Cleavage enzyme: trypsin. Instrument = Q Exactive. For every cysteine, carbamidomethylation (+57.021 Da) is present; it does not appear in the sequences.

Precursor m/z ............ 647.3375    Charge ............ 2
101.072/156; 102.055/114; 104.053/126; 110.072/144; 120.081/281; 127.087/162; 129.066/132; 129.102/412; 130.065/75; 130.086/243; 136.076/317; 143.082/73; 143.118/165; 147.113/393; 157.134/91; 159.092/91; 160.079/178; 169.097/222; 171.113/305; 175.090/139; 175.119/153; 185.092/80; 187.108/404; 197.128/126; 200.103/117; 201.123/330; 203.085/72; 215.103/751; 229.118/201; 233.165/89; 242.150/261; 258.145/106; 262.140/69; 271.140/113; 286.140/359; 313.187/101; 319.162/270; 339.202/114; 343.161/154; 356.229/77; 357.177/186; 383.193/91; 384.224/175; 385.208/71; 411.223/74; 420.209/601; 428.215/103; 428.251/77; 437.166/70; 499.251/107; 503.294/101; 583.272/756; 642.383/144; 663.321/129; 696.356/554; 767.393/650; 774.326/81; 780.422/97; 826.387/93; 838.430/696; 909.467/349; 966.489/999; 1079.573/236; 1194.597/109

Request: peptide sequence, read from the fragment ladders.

Precursor record: m/z 647.3375 | charge 2+ | neutral mass 1292.660 Da.

The y ions, taken from the C-terminus, build up from water plus a proton (19.018):
y1 147.113: +128.095 = K
y2 262.140: +115.027 = D
y3 319.162: +57.022 = G
y4 420.209: +101.047 = T
y5 583.272: +163.063 = Y
y6 696.356: +113.084 = L/I
y7 767.393: +71.037 = A
y8 838.430: +71.037 = A
y9 909.467: +71.037 = A
y10 966.489: +57.022 = G
y11 1079.573: +113.084 = L/I
y12 1194.597: +115.024 = D
MH+ exceeds the last y ion by 99.07, corresponding to V

The b ions, taken from the N-terminus, build up from a proton (1.007):
b2 215.103: +214.096 = possibly D + V (order not shown)
b4 385.208: +170.105 = possibly A + V, or G + L/I (order not shown)

Result: VDLGAAALYTGDK, 1292.661 Da (calculated). Telling L from I takes more than these masses.

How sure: 0.99
Fragment assignments:
* 101.07 = int(GA-CO)
* 129.07 = int(GA)
* 129.10 = y(1)-H2O
* 130.09 = y(1)-NH3
* 136.08 = imm. Y
* 143.08 = int(AA)
* 143.12 = int(LG-CO)
* 147.11 = y(1)
* 171.11 = int(LG)
* 187.11 = a(2)
* 200.10 = int(GAA)
* 201.12 = int(DL-CO)
* 215.10 = b(2)
* 229.12 = int(DL)
* 242.15 = int(LGA)
* 262.14 = y(2)
* 271.14 = int(GAAA)
* 286.14 = int(DLG)
* 313.19 = int(LGAA)
* 319.16 = y(3)
* 357.18 = int(DLGA)
* 385.21 = b(4)
* 420.21 = y(4)
* 437.17 = int(YTGD)
* 583.27 = y(5)
* 696.36 = y(6)
* 767.39 = y(7)
* 838.43 = y(8)
* 909.47 = y(9)
* 966.49 = y(10)
* 1079.57 = y(11)
* 1194.60 = y(12)